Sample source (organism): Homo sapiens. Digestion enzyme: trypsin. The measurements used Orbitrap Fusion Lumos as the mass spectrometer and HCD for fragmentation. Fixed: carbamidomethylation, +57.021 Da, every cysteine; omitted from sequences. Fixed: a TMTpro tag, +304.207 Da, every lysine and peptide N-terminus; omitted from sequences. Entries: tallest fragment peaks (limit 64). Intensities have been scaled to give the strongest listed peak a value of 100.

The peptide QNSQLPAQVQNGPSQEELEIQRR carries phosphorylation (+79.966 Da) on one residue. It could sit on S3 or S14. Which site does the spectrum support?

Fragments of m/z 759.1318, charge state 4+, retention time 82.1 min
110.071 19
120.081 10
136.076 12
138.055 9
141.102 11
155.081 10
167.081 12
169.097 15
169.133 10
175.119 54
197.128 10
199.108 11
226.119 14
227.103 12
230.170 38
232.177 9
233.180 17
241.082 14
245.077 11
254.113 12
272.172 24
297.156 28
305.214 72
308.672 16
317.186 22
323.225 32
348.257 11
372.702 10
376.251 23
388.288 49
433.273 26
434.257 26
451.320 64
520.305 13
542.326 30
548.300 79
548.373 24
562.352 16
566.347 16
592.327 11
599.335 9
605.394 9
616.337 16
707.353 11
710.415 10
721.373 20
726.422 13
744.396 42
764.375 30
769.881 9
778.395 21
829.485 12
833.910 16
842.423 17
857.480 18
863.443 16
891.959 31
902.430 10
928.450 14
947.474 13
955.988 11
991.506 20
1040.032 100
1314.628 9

QNS(ph)QLPAQVQNGPSQEELEIQRR, with S3 as the site. Ion evidence (y13^2 at 778.395, y15^2 at 891.959 and y18^2 at 1040.032) fits S3, not S14.

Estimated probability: 99%
Peak identities:
175.119 → y1
721.373 → y12^2
778.395 → y13^2
842.423 → y14^2
891.959 → y15^2
955.988 → y16^2
991.506 → y17^2
1040.032 → y18^2
433.273 → b1
769.881 → y13-NH3^2
833.910 → y14-NH3^2
947.474 → y16-NH3^2
616.337 → b3-H3PO4
744.396 → b4-H3PO4
857.480 → b5-H3PO4
297.156 → internal-PAQ
305.214 → cleaved tag